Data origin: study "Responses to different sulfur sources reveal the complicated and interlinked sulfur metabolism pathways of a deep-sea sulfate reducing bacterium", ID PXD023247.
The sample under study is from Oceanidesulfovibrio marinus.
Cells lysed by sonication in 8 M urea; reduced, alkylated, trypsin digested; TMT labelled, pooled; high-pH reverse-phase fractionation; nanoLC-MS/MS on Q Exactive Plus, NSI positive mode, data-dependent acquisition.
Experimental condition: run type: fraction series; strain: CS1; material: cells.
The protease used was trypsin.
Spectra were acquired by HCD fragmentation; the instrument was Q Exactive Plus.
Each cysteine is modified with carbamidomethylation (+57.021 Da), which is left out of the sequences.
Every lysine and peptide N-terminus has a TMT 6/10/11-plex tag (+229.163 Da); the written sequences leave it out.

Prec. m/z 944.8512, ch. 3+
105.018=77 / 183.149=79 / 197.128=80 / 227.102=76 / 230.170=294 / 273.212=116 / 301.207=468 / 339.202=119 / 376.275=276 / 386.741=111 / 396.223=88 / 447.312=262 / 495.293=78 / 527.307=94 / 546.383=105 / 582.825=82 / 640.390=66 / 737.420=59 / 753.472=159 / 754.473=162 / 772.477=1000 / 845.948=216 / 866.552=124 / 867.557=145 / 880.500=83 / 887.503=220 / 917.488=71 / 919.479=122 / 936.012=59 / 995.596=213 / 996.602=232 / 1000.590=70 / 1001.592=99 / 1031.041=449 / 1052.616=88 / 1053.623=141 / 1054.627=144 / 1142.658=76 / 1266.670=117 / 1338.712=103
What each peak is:
y1+ +K 376.28
y2+ +A 447.31
y3+ +V 546.38
y5+ +PE 772.48
y5++ 386.74
y6+ +D 887.50
y7+ +I 1000.59
y9+ +AA 1142.66
y15++ 919.48
y21++ 1266.67
b1+ +A 301.21
b3+ +PE 527.31
b4+ +L 640.39
b5+ +L 753.47
b6+ +L 866.55
b7+ +E 995.60
b8+ +G 1052.62
y5-H2O+ 754.47
y8-H2O+ 1053.62
a1+ 273.21
int(PE) 227.10
int(PLQ) 339.20
int(GPLQ) 396.22
cleaved tag 230.17
b7+ 13C 996.60
y8-H2O+ 13C 1054.63
Proposed peptide: APELLLEGPLQYDAAIDPEVAK plus a sodium ion in place of a proton (+21.982 Da), site not determined - good
Observed mass: 2831.532 Da